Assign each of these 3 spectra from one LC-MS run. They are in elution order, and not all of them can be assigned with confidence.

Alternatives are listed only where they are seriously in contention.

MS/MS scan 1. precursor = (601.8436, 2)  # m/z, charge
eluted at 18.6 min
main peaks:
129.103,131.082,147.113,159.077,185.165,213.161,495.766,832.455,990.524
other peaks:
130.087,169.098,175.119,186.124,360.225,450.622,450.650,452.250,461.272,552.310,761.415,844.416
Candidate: VLSAADK[Carbamidomethyl]TNVK
Probability: 50%
Other possibilities: VLSAAD[Carbamidomethyl]KTNVK, probability 20%
Localization is not certain.
Neutral mass: 1201.673 Da
Matched peaks (first sequence): 129.103 [y(1)-H2O] | 130.087 [y(1)-NH3] | 131.082 [internal-SA-CO] | 147.113 [y(1)] | 159.077 [internal-SA] | 185.165 [a(2)] | 213.161 [b(2)] | 360.225 [y(3)] | 452.250 [y(8)++] | 461.272 [y(4)] | 495.766 [y(9)++] | 552.310 [y(10)++] | 761.415 [y(6)] | 832.455 [y(7)] | 990.524 [y(9)]

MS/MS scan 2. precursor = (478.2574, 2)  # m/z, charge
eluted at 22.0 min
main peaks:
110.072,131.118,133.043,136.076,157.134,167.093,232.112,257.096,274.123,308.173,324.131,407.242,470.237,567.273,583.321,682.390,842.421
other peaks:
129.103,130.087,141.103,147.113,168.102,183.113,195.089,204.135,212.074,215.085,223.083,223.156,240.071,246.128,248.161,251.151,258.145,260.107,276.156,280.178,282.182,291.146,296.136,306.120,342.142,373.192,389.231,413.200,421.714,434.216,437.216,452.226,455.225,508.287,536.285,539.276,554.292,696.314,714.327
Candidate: LC[Carbamidomethyl]VLH[Carbamidomethyl]EK
Probability: 75%
Neutral mass: 954.500 Da
Matched peaks: 110.072 [imm. H] | 129.103 [y(1)-H2O] | 130.087 [y(1)-NH3] | 133.043 [imm. C(cam)] | 147.113 [y(1)] | 246.128 [a(2)] | 258.145 [y(2)-H2O] | 274.123 [b(2)] | 276.156 [y(2)] | 373.192 [b(3)] | 407.242 [internal-VLH[Carbamidomethyl]] | 413.200 [y(6)-NH3++] | 421.714 [y(6)++] | 437.216 [internal-LH[Carbamidomethyl]E] | 452.226 [y(3)-H2O] | 470.237 [y(3)] | 536.285 [internal-VLH[Carbamidomethyl]E] | 567.273 [internal-C[Carbamidomethyl]VLH[Carbamidomethyl]] | 583.321 [y(4)] | 682.390 [y(5)] | 842.421 [y(6)]

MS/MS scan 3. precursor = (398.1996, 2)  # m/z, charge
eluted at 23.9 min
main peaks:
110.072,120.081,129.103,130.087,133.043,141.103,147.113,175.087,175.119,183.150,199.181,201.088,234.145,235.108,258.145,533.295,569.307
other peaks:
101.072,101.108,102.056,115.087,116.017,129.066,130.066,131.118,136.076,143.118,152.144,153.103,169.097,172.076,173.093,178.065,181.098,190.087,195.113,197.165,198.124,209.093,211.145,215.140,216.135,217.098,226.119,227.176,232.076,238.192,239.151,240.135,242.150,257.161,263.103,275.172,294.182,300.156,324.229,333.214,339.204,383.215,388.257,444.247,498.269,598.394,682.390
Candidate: DFAEVSK
Probability: 90%
Calculated monoisotopic mass: 794.3810 Da; Precursor error: +4.5 ppm; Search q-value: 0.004; Source protein: Albumin (ALB, P35747); Protein's organism: Equus caballus; Neutral mass: 794.385 Da
Matched peaks: 101.108 [imm. K] | 102.056 [imm. E] | 120.081 [imm. F] | 129.103 [y(1)-H2O] | 130.087 [y(1)-NH3] | 147.113 [y(1)] | 216.135 [y(2)-H2O] | 234.145 [y(2)] | 235.108 [a(2)] | 258.145 [y(5)-H2O++] | 263.103 [b(2)] | 300.156 [internal-AEV] | 333.214 [y(3)] | 444.247 [y(4)-H2O] | 533.295 [y(5)]

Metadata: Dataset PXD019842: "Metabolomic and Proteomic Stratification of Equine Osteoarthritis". The sample under study is from Equus caballus. Experimental condition: material: synovial fluid; extract: native (no depletion). The digest was prepared with trypsin. Mass spectrometer: Q Exactive.